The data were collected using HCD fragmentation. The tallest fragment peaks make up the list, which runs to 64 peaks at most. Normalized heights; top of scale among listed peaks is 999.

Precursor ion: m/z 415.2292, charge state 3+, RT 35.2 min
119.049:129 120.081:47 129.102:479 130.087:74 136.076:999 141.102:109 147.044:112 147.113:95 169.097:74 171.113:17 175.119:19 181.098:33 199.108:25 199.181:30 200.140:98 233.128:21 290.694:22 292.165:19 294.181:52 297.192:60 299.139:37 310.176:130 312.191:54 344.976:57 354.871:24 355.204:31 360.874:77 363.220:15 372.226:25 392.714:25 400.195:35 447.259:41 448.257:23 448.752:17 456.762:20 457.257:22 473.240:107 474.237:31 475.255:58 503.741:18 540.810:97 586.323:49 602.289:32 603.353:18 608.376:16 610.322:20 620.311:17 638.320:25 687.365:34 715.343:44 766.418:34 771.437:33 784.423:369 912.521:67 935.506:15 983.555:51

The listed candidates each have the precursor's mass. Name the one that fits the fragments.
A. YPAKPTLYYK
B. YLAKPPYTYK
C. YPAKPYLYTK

A fits best. Matching b and y ions: 12 for A, 4 for B and 8 for C.

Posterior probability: 0.99
Ions assigned:
m/z 147.113: y1 +K
m/z 310.176: y2 +Y
m/z 473.240: y3 +Y
m/z 586.323: y4 +L
m/z 687.365: y5 +T
m/z 784.423: y6 +P
m/z 392.714: y6++
m/z 912.521: y7 +K
m/z 456.762: y7++
m/z 983.555: y8 +A
m/z 540.810: y9++ +P
m/z 360.874: y9+++
m/z 771.437: b7
m/z 129.102: y1-H2O
m/z 130.087: y1-NH3
m/z 292.165: y2-H2O
m/z 766.418: y6-H2O
m/z 233.128: a2
m/z 141.102: int(PA-CO)
m/z 169.097: int(PA)
m/z 171.113: int(PT-CO)
m/z 181.098: int(PT-H2O)
m/z 199.108: int(PT)
m/z 200.140: int(AK)
m/z 294.181: int(PTL-H2O)
m/z 297.192: int(PAK)
m/z 312.191: int(PTL)
m/z 475.255: int(PTLY)
m/z 608.376: int(PAKPTL)
m/z 638.320: int(PTLYY)
m/z 136.076: Y immonium